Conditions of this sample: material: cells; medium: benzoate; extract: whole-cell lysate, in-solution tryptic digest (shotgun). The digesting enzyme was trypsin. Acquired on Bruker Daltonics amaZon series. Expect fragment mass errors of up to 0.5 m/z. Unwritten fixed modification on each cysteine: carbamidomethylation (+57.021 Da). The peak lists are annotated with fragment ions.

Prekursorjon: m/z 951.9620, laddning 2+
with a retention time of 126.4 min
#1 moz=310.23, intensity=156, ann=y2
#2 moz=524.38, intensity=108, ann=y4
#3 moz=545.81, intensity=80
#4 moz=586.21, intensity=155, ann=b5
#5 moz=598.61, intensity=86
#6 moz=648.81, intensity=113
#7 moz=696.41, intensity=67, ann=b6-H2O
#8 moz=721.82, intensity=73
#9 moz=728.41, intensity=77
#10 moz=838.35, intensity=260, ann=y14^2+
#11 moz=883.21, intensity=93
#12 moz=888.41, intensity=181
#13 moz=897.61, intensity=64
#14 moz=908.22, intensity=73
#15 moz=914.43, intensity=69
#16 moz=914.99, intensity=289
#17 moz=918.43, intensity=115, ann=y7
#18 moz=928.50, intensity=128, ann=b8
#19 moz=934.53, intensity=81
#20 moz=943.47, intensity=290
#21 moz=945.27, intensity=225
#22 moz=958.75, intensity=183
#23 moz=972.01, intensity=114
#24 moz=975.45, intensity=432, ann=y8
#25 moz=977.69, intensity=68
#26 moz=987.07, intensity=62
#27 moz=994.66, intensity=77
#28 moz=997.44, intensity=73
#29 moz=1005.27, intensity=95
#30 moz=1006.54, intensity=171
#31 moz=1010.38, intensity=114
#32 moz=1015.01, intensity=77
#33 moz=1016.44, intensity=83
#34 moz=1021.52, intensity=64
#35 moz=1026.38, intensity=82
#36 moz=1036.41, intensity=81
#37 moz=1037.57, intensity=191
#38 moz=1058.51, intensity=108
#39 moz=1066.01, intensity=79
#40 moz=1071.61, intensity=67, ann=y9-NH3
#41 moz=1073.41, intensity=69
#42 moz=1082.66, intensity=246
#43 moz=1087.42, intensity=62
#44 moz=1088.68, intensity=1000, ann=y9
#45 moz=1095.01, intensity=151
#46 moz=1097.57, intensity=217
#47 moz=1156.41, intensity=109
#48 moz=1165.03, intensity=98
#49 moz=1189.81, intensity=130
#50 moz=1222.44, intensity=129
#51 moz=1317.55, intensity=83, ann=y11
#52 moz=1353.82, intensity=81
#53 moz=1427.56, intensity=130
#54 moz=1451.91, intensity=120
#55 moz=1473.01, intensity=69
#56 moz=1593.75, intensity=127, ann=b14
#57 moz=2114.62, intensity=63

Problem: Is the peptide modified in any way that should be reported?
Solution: Modifications to report: none.

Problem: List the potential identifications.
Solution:
- VQINMQTLGCAYTIYK - secure, 99%

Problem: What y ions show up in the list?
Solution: y2, y4, y7, y8, y9, y11 and y14.